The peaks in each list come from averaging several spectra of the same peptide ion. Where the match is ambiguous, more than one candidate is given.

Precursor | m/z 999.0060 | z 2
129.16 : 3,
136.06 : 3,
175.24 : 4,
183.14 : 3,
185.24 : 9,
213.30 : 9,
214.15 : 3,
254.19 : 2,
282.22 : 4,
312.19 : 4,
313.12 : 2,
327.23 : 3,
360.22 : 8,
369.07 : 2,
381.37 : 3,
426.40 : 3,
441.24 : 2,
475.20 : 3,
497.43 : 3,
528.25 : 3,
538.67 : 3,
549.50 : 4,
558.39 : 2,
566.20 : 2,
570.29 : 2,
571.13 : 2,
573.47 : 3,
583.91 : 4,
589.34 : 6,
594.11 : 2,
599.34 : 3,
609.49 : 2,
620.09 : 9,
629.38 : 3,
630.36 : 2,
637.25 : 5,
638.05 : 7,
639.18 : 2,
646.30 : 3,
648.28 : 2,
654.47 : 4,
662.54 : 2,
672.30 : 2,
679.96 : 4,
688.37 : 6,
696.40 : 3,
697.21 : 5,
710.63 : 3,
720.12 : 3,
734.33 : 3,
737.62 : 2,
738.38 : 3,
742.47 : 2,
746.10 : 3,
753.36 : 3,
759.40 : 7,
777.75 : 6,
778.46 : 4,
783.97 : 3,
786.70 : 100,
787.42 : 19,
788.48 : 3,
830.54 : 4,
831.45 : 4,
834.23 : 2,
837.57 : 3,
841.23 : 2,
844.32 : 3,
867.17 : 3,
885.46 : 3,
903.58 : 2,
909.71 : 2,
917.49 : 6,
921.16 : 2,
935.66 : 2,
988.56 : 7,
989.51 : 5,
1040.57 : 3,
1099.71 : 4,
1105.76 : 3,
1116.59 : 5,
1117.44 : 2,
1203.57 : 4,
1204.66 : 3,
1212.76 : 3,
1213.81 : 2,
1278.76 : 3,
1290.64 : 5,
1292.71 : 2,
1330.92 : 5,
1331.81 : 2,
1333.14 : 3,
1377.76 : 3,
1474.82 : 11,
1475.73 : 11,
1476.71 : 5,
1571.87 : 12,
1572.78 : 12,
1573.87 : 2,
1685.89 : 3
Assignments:
* 175.24 = y1 +R
* 360.22 = y3 +AN
* 475.20 = y4 +D
* 589.34 = y5 +N
* 688.37 = y6 +V
* 759.40 = y7 +A
* 830.54 = y8 +A
* 917.49 = y9 +S
* 988.56 = y10 +A
* 1116.59 = y11 +Q
* 1203.57 = y12 +S
* 1290.64 = y13 +S
* 1377.76 = y14 +S
* 1474.82 = y15 +P
* 1571.87 = y16 +P
* 786.70 = y16^2+
* 1685.89 = y17 +N
* 213.30 = b2 +LV
* 312.19 = b3 +V
* 426.40 = b4 +N
* 742.47 = y7-17
* 1292.71 = b14-17
* 185.24 = a2
* 1117.44 = y11 M+1
* 1204.66 = y12 M+1
* 1475.73 = y15 M+1
* 1572.78 = y16 M+1
Putative peptide: LVVNPPSSSQASAAVNDANR (almost certain, 99%)
PTMs: none | Calculated monoisotopic mass: 1995.9974 Da | Residues the ladder does not order: L1-V2, A18-N19

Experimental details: This sample is of Zea mays origin. The peptide ions were fragmented by HCD. Fragment masses are of low resolution, good to about 0.5 m/z.